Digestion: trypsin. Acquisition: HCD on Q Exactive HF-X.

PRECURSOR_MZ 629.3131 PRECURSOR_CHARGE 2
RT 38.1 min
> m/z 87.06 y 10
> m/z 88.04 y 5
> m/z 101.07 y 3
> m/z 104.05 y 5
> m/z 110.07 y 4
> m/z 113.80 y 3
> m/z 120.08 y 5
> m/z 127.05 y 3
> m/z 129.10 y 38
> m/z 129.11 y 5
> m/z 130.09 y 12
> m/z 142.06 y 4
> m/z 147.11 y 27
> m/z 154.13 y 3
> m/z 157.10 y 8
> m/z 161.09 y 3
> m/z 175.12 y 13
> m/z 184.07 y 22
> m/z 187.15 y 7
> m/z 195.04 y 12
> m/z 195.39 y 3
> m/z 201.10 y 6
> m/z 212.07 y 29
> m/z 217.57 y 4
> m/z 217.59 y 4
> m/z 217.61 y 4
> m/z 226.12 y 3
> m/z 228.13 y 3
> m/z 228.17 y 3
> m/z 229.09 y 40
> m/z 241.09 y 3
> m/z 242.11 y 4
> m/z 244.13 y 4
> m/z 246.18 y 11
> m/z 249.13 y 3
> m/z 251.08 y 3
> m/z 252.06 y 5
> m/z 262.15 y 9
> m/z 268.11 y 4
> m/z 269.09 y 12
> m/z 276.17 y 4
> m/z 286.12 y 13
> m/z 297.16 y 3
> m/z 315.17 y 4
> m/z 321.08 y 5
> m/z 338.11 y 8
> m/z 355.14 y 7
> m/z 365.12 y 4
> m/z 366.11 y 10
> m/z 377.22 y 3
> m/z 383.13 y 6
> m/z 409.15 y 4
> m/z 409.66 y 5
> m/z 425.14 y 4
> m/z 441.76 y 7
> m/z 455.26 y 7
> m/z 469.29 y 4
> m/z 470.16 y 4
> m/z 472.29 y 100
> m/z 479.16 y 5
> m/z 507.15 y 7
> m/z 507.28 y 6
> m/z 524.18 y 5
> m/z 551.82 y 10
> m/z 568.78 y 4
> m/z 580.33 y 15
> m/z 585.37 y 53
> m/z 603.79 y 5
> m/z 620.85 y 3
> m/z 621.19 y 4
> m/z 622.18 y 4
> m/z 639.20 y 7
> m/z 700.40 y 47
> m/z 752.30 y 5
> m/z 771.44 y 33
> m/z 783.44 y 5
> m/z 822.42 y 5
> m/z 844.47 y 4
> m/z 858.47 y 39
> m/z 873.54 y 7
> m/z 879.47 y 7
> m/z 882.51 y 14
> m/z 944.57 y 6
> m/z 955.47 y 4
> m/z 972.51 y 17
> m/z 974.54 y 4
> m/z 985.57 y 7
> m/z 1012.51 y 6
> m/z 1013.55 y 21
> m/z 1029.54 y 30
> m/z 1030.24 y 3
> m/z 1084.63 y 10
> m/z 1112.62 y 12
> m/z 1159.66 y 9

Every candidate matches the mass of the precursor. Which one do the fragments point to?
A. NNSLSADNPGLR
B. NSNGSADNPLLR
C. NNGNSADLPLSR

Candidate C, NNGNSADLPLSR.

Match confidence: near certain, 99%
Interpreted peaks:
ion	m/z
a1	87.06
imm(D)	88.04
imm(R)	129.11
y1	175.12
a2	201.10
b2-NH3	212.07
b2	229.09
y2	262.15
b3-H2O	268.11
b3-NH3	269.09
b3	286.12
b4-NH3	383.13
y4-NH3	455.26
b5-NH3	470.16
y4	472.29
y5	585.37
y6	700.40
y7	771.44
y8	858.47
y9-NH3	955.47
y9	972.51
y10-NH3	1012.51
y10	1029.54
Probable second peptide in the scan: VGSAALRVQMVK (2+), giving y1 147.11, b2 157.10, b3 244.13, y2 246.18, b4 315.17, y3 377.22, y7 873.54, b9 882.51, y8 944.57, b10 1013.55, b11 1112.62, y11 1159.66